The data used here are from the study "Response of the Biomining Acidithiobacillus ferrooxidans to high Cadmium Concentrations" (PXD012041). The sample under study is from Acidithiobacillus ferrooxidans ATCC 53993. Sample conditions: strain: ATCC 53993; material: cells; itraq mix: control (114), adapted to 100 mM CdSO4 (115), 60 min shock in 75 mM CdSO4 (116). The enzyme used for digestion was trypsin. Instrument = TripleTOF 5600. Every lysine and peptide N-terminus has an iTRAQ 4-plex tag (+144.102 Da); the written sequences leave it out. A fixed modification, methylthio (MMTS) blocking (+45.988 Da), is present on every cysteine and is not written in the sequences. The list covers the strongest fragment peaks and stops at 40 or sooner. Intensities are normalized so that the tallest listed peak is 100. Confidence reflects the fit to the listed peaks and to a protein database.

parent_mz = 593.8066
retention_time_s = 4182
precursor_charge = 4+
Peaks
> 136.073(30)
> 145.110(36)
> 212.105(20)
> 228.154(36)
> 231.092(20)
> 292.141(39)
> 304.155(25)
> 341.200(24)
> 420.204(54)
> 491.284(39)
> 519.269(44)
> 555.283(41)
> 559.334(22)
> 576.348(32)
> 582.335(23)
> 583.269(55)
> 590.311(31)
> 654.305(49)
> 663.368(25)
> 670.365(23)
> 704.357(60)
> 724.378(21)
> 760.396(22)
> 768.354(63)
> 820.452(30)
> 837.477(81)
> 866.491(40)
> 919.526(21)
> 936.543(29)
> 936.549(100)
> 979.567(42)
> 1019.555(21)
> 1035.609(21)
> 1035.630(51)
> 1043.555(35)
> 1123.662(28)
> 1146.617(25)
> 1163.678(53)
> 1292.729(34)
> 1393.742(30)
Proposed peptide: M[+15.9949]QYANPNTEGAVVNFKER (near certain)
Modifications: oxidation on M1
Elemental formula: C97[13C]6H162N28[15N]2O32S
Calculated monoisotopic mass: 2371.1834 Da
Protein match: Aldehyde dehydrogenase (DN052_15155, A0A2W1KBF7)
Protein positions: 1-18
Precursor neutral mass: 2371.197 Da
Marked peaks: immonium Y 136.07, intact tag 145.11, int. NP 212.11, b1 292.14, b2 420.20, b3-CH4SO 519.27, y3-NH3 559.33, y3 576.35, y9^2+ 582.34, b3 583.27, b4-CH4SO 590.31, b4 654.31, b5 768.35, y5-NH3 820.45, y5 837.48, y6-NH3 919.53, y6 936.54, y7 1035.61, y9-NH3 1146.62, y9 1163.68, y10 1292.73, y11 1393.74